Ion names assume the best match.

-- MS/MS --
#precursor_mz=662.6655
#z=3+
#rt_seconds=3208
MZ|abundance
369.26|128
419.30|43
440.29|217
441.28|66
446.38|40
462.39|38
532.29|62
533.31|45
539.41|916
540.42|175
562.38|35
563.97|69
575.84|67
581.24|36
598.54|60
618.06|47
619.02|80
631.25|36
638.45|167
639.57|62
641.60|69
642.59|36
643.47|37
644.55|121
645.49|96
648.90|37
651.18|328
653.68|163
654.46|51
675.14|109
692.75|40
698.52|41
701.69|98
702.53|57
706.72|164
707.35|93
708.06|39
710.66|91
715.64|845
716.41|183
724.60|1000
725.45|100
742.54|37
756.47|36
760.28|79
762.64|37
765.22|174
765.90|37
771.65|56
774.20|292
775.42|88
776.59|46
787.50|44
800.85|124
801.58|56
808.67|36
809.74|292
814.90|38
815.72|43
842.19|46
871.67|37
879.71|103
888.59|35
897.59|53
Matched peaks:
| m/z | ion |
|---|---|
| 369.26 | y3 |
| 440.29 | y4 |
| 539.41 | y5 |
| 638.45 | y6 |
| 675.14 | b12 2+ |
| 724.60 | b13 2+ |
| 774.20 | b14 2+ |
| 809.74 | b15 2+ |
| 715.64 | b13-H2O 2+ |
| 651.18 | b6-NH3 or y12-H2O 2+ |
| 441.28 | y4 isotope |
| 540.42 | y5 isotope |
| 639.57 | y6 isotope |
Peptide: DGNYFAHTLNNTVVAPPR
How sure: probable
Chemical formula: C88H132N26O27
Calculated mass: 1984.9755 Da
Error: -0.4 ppm
Bond coverage: 4 of 17
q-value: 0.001
From protein: Serine--tRNA ligase (SAMN02745229_03293, A0A1M6C6Y1)
Measured neutral mass: 1984.975 Da
Order not shown by the fragments: D1-T12, P16-R18

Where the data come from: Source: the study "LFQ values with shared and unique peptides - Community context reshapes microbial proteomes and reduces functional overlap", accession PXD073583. Recorded for this sample: medium: YCFA medium. The proteins were cleaved with trypsin. Which fragmentation method? CID. Low-resolution MS/MS; allow 0.5 m/z on fragment masses.